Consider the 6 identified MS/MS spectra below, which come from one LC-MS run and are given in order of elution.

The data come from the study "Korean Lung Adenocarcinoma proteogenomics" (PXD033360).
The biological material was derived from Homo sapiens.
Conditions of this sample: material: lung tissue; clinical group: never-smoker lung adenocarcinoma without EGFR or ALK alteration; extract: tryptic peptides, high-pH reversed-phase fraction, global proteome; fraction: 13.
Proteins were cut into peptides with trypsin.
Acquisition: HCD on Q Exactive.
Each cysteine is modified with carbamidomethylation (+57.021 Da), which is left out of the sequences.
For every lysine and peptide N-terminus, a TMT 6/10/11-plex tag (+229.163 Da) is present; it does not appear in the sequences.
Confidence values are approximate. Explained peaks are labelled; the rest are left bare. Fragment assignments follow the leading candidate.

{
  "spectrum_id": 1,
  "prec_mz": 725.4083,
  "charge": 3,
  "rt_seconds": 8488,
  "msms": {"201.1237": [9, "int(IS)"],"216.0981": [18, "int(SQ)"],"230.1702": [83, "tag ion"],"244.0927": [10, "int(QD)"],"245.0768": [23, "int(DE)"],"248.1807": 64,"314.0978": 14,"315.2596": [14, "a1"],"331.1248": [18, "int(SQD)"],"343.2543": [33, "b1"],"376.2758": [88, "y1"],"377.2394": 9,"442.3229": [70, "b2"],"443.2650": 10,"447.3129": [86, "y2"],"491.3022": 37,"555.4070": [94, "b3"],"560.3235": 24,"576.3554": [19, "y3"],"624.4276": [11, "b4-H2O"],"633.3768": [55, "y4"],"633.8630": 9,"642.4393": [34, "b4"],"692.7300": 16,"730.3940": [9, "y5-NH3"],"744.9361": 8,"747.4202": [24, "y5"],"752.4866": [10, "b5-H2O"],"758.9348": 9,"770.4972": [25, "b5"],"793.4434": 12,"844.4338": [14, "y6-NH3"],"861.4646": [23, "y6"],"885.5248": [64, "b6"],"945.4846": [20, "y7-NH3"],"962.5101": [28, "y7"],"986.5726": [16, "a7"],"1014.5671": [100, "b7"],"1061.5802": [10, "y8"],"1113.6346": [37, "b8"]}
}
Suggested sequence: IVISQDEVVTNNGEAK
ID confidence: secure, 99%
Not ruled out: none
Precursor neutral mass: 2173.203 Da

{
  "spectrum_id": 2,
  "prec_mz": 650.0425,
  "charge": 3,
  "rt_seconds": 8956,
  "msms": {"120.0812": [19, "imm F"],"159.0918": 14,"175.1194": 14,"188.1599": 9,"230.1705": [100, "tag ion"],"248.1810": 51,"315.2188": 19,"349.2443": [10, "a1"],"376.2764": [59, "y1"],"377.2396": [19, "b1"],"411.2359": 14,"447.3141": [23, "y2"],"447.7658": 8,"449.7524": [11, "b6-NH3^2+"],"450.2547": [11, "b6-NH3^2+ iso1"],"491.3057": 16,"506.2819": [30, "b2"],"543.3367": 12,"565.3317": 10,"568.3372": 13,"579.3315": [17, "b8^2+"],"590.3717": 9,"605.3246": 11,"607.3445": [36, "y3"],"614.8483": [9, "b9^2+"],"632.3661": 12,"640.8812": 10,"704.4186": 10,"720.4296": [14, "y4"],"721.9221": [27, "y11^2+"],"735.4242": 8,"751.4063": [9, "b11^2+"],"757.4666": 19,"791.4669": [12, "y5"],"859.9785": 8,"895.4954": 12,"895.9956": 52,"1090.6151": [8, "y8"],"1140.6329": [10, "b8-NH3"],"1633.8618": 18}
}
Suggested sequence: FEPVRGLEAICAK
ID confidence: secure, 99%
Not ruled out: none
Precursor neutral mass: 1947.106 Da

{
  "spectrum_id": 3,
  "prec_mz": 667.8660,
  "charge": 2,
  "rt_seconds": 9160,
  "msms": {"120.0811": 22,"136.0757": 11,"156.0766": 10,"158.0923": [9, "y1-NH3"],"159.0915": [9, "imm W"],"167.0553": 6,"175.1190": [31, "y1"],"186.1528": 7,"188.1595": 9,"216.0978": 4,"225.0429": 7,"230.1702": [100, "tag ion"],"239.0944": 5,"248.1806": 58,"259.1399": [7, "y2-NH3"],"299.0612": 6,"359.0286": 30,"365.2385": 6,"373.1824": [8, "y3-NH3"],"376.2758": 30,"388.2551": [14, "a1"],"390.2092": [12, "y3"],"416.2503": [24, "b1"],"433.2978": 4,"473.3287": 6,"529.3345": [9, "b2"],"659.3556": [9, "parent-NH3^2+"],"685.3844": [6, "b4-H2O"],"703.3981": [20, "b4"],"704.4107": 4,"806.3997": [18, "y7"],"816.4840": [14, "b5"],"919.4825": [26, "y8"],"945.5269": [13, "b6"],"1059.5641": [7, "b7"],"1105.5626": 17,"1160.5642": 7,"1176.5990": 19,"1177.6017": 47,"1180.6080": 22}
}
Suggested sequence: WLSSLENTR
ID confidence: secure, 99%
Not ruled out: none
Precursor neutral mass: 1333.717 Da

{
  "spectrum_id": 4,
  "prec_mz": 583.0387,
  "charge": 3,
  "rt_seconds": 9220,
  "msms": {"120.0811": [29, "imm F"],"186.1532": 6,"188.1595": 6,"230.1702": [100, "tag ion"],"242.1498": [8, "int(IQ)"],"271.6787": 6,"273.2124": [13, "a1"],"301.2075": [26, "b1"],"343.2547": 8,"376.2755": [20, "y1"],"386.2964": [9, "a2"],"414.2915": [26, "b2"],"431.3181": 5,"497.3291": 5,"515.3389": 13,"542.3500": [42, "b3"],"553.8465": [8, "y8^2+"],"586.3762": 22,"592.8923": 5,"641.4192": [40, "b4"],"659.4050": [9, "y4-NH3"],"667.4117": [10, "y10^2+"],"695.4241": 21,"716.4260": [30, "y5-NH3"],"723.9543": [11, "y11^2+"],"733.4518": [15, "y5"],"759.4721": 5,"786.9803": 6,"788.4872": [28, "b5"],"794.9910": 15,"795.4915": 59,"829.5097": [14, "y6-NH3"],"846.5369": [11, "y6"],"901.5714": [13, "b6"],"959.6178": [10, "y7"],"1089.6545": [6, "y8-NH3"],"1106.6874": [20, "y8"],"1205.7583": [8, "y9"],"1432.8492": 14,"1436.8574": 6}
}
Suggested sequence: AIQVFLLGGSRK
ID confidence: secure, 99%
Not ruled out: none
Precursor neutral mass: 1746.094 Da

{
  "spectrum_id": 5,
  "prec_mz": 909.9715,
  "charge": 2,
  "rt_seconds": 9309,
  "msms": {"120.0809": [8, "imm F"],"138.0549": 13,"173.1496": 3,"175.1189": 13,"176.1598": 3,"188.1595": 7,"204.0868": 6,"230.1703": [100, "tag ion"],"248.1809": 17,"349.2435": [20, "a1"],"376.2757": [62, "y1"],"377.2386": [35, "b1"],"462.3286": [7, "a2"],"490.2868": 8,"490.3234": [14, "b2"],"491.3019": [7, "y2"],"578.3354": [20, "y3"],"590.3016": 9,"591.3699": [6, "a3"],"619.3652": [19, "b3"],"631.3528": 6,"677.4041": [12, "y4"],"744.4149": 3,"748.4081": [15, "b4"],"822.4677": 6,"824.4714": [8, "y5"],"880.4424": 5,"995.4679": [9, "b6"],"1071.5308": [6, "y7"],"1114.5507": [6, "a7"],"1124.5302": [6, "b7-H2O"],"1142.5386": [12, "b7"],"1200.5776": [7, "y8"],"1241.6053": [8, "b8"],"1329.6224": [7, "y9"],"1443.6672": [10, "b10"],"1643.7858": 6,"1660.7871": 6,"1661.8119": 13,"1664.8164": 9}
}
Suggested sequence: FIEECSFVSDK
ID confidence: secure, 99%
Not ruled out: none
Precursor neutral mass: 1817.928 Da

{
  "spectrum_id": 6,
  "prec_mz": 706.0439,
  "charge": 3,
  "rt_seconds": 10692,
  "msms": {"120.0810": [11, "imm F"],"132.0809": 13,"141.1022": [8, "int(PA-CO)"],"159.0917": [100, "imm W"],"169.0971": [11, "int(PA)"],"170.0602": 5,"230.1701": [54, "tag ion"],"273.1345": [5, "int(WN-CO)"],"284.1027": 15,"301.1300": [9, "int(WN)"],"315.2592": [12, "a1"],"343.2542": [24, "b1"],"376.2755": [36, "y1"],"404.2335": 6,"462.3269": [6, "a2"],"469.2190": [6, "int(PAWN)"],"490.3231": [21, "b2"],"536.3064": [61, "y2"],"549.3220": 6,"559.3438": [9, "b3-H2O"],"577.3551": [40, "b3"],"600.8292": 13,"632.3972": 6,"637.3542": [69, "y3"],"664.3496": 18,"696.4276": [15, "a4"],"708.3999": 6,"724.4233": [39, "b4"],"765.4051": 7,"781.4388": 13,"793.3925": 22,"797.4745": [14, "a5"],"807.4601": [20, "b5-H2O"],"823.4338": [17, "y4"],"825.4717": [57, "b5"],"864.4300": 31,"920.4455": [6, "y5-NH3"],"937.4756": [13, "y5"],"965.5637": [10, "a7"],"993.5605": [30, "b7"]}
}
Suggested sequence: LFSFTPAWNWTCK
ID confidence: secure, 99%
Not ruled out: none
Precursor neutral mass: 2115.110 Da